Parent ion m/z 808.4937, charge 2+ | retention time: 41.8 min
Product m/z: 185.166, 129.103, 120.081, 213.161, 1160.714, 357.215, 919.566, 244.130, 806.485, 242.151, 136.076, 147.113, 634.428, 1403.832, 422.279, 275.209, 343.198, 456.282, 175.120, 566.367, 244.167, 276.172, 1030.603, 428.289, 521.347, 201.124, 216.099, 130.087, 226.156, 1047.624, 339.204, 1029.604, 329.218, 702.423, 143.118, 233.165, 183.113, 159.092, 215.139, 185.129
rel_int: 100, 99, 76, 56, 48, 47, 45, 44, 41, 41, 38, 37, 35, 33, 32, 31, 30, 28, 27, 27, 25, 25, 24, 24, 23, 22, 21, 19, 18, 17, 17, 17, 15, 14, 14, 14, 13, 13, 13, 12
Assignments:
  147.11 y1
  275.21 y2
  422.28 y3
  521.35 y4
  634.43 y5
  806.49 y7
  919.57 y8
  1047.62 y9
  1160.71 y10
  1403.83 y13
  702.42 y13++
  213.16 b2
  357.22 b4
  456.28 b5
  129.10 y1-H2O
  130.09 y1-NH3
  1030.60 y9-NH3
  339.20 b4-H2O
  185.17 a2
  329.22 a4
  428.29 a5
  183.11 int. IS-H2O
  201.12 int. IS
  242.15 int. LQ
  244.13 int. SGV
  276.17 int. FK
  120.08 F immonium
Proposed peptide: VISGVLQLGN[Deamidated]IVFKK
Confidence: 0.98
Theoretical neutral mass: 1614.9709 Da
Mass error: +1.2 ppm
Share of listed intensity explained: 79%
Backbone bonds with an ion: 11 of 14
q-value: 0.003

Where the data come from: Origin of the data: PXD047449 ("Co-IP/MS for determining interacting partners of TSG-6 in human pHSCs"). The analysed material came from Homo sapiens. Protein digestion was performed with trypsin. Fragmentation by HCD; spectra measured on Orbitrap Fusion.